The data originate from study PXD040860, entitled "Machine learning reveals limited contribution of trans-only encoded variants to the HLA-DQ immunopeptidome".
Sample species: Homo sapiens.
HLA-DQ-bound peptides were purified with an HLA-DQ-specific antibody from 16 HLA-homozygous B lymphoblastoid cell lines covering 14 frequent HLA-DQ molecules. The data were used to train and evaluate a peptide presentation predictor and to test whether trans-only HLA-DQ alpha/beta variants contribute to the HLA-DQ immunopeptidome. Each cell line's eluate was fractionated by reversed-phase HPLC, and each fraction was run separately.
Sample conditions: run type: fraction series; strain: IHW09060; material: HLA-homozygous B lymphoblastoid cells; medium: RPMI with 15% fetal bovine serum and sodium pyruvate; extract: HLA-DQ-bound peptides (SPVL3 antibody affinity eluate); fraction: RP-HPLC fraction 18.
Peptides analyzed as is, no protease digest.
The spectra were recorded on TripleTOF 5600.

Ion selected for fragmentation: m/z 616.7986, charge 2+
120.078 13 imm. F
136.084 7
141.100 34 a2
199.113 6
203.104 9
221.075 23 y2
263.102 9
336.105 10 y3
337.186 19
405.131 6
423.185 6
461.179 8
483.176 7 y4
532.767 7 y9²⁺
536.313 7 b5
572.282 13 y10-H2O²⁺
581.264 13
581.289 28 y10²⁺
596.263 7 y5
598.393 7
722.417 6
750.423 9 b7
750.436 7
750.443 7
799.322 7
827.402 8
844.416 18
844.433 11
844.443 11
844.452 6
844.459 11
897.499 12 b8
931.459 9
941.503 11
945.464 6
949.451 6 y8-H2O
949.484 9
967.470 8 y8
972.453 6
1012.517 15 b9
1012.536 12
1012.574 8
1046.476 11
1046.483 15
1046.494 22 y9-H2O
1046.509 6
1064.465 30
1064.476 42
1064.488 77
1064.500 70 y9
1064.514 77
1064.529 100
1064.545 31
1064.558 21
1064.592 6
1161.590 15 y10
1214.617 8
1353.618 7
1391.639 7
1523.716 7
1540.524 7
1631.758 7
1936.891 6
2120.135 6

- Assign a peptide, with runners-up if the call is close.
  APPNRTIFDSD - 99%

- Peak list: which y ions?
  y2, y3, y4, y5, y8, y9 and y10.

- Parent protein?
  Protein TMEPAI (PMEPA1, Q969W9), residues 185 to 195 (shared; other genes: 1).

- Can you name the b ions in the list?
  b5, b7, b8 and b9.

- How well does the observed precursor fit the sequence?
  We calculate m/z 616.7989, so the error is -0.5 ppm.